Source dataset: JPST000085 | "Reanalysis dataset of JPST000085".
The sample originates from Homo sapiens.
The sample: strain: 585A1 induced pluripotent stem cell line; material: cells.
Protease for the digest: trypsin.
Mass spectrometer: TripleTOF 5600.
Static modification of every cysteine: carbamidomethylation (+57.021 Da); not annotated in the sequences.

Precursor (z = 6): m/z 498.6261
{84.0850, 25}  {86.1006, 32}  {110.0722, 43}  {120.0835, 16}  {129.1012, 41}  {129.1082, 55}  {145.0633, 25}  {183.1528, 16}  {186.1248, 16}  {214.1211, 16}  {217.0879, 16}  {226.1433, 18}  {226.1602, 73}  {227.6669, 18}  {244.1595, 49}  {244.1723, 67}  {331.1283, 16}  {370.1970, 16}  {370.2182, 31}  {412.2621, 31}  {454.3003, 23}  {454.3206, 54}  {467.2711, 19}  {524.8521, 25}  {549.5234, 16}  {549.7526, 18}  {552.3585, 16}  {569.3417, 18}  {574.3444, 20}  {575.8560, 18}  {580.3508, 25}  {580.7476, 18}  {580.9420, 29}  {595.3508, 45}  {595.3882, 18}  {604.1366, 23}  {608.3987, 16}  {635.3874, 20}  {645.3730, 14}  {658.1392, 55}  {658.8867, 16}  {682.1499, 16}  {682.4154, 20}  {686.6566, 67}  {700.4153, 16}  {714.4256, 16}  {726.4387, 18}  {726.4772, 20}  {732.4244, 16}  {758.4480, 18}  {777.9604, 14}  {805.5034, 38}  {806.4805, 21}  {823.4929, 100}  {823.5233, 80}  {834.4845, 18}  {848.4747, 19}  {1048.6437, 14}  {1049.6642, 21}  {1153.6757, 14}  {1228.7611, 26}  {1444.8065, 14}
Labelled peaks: y4 = 454.3003, y7 +SGK = 726.4387, y8 +P = 823.4929, y8 2+ = 412.2621, y10 +PK = 1048.6437, y12 2+ +MH = 658.8867, b2 +SG = 145.0633, y1-H2O = 129.1012, y8-H2O = 805.5034, y8-NH3 = 806.4805, int(PKPSGK) = 595.3508, imm. H = 110.0722, imm. F = 120.0835
Shortlist:
  SGVNSELVKRILNFLMHPKPSGKPLPK 60%
  none of these 40%
Neutral mass: 2985.713 Da